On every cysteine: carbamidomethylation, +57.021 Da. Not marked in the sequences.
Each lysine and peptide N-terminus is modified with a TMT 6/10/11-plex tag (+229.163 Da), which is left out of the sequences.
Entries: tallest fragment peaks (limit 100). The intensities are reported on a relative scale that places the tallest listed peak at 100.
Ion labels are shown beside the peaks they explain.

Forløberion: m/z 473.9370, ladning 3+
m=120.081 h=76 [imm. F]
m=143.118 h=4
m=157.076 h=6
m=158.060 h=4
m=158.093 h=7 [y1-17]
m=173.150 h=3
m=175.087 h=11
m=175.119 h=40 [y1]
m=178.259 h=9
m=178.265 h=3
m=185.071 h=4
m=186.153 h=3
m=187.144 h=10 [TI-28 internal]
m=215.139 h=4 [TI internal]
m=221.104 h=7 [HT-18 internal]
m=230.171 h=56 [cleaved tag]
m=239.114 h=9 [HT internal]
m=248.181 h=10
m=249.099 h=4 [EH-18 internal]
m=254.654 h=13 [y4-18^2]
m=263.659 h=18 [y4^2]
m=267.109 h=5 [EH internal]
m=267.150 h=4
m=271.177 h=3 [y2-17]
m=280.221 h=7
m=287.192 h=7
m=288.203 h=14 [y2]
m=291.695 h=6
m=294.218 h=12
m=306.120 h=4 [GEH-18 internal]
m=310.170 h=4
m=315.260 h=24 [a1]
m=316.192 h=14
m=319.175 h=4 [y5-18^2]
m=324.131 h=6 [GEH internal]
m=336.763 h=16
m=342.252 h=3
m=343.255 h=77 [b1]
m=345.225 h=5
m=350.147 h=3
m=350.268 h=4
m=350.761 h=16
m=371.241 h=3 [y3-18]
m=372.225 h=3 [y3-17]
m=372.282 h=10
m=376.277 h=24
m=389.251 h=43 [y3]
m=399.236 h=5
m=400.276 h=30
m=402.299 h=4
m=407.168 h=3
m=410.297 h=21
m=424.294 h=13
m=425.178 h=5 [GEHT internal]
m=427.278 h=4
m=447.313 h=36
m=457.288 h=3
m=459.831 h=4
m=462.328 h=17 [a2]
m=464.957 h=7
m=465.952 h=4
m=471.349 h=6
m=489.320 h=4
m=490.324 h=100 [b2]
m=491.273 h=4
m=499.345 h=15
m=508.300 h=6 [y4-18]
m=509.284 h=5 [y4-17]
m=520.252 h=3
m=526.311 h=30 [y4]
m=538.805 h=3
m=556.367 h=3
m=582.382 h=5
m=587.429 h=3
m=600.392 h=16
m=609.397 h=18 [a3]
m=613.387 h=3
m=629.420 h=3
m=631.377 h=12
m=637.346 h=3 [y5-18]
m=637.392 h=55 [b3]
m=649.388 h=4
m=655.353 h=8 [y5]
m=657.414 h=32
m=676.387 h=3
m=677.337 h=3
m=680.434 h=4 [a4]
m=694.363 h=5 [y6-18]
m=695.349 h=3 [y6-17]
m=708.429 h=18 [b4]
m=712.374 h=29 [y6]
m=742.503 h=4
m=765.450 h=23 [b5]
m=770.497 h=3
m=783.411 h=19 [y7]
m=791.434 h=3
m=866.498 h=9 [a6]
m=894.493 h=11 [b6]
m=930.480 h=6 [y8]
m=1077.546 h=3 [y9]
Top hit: LFFAGEHTIR (prob. 0.99)
Elemental formula: C64[13C]4H103N16[15N]O16 | Mass error: +1.3 ppm | Matched intensity: 64% | Cleavages seen: 9 of 9 | Measured neutral mass: 1418.789 Da

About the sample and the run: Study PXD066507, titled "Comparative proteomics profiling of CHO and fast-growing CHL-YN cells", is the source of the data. Organism of origin: Cricetulus griseus. Sample details: tmt channels: CHO-K1-IgG cells, CHL-YN-IgG cells, lung tissue (triplicates); fraction: 24. The peptides come from proteins digested with trypsin. Spectra were recorded on Orbitrap Fusion Lumos using HCD fragmentation.